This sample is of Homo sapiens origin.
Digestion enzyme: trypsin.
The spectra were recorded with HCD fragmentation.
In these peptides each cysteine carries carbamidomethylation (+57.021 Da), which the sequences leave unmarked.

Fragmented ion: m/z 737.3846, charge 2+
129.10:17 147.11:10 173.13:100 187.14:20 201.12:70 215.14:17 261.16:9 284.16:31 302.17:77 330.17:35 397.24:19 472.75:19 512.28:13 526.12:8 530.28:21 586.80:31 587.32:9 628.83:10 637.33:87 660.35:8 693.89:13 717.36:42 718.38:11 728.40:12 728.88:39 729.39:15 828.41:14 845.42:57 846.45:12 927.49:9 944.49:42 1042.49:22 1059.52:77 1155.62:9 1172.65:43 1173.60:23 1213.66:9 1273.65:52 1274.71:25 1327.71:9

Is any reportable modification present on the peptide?
No modifications to list.

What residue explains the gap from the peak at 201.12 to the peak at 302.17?
That is a gap of 101.05, so it matches threonine (T) (residue mass 101.05).

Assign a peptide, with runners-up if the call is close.
SLTLDVQGRENNK
Conf.: secure, 99%

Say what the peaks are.
a(2)+ (173.13), y(11)++ (637.33), b(3)+ (302.17), y(9)+ (1059.52), b(2)+ (201.12), y(7)+ (845.42), y(11)+ (1273.65), y(8)+ (944.49), y(6)+ (717.36), internal-TLD (330.17), b(3)-H2O+ (284.16), y(10)++ (586.80), y(9)-NH3+ (1042.49), b(5)+ (530.28), internal-LT-CO (187.14), b(4)-H2O+ (397.24), y(8)++ (472.75), internal-LT (215.14), y(1)-H2O+ (129.10), y(1)+ (147.11), y(2)+ (261.16)